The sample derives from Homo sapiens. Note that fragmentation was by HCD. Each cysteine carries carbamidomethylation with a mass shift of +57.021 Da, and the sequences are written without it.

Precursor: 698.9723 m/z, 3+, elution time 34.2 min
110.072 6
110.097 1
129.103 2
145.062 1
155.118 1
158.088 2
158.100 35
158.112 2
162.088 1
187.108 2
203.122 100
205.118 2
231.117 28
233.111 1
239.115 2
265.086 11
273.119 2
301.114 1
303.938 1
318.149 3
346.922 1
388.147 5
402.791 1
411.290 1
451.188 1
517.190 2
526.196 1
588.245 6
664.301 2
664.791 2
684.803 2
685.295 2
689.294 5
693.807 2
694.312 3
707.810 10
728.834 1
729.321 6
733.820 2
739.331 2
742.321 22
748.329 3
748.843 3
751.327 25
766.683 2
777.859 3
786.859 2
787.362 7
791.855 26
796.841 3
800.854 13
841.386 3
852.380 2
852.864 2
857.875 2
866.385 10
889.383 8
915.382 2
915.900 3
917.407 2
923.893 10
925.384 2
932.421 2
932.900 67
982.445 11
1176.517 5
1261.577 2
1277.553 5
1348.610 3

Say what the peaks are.
265.086  y2 +MD
451.188  y4 +SV
588.245  y5 +H
689.294  y6 +T
1261.577  y11
1348.610  y12 +S
739.331  y13++ +E
796.841  y14++ +D
889.383  y16++ +GQ
932.900  y17++ +S
982.445  y18++ +V
231.117  b2 +MV
318.149  b3 +S
866.385  b16++
923.893  y17-H2O++
857.875  b16-NH3++
203.122  a2
145.062  internal-SG
187.108  internal-VS
239.115  internal-TH
273.119  internal-SGQ
301.114  internal-GQD
388.147  internal-SGQD
110.072  immonium H

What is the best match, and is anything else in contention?
MVSGQDESSDKEITHSVMD [99%]

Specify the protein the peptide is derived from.
Protein DDI1 homolog 1 (DDI1, Q8WTU0), residues 372 to 390.

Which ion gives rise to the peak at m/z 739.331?
The signal at m/z 739.331 is annotated y13++: the last 13 residues (ESSDKEITHSVMD), charge 2+.

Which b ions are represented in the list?
b2, b3 and b16.

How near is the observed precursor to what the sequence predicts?
The computed m/z is 698.9700; the error is therefore +3.3 ppm.